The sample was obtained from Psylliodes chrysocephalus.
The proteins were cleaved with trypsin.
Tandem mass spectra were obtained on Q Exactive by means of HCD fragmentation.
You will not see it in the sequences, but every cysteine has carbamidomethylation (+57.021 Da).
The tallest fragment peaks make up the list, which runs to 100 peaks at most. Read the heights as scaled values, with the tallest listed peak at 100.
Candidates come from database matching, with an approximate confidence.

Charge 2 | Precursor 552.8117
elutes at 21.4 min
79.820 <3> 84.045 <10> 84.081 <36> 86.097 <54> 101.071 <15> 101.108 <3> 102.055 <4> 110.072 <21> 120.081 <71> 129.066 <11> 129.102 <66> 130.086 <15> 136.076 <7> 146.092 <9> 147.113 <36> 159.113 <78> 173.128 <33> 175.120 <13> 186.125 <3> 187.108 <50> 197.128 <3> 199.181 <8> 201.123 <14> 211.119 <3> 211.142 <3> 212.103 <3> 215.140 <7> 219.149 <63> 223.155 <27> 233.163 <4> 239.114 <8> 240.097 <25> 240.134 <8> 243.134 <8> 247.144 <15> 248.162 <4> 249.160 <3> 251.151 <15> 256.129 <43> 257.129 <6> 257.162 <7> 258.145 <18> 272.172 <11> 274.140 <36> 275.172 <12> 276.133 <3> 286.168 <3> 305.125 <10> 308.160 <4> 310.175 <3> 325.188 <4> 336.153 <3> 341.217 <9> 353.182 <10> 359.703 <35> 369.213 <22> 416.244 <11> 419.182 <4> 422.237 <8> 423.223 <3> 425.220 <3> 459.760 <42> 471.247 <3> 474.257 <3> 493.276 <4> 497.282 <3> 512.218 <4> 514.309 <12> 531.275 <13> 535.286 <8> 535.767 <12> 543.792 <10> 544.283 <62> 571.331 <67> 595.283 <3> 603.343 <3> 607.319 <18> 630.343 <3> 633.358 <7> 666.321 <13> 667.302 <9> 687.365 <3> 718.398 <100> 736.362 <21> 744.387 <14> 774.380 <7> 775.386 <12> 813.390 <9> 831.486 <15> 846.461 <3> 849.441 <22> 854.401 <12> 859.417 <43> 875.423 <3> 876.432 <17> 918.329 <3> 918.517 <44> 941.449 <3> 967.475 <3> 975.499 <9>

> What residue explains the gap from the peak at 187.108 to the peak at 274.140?
The residue mass of serine (S) is 87.032, which matches the gap of 87.032.

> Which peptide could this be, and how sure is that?
SVSIFGGGKPR (0.99)

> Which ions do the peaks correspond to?
y1+ (175.120), y2+ (272.172), y5+ (514.309), y6+ (571.331), y6++ (286.168), y7+ (718.398), y7++ (359.703), y8+ (831.486), y8++ (416.244), y9+ (918.517), y9++ (459.760), b2+ (187.108), b3+ (274.140), y5-NH3+ (497.282), b3-H2O+ (256.129), b4-H2O+ (369.213), a2+ (159.113), int(SI-CO) (173.128), int(GK) (186.125), int(SI) (201.123), immonium K-NH3 (84.081), immonium L/I (86.097), immonium K (101.108), immonium F (120.081)
Apparently also in the isolation window: QQLENAFQK, charge 2, m/z 553.29; its peaks: y1+ (147.113), y2+ (275.172), y3+ (422.237), y4+ (493.276), y5+ (607.319), y6+ (736.362), y7+ (849.441)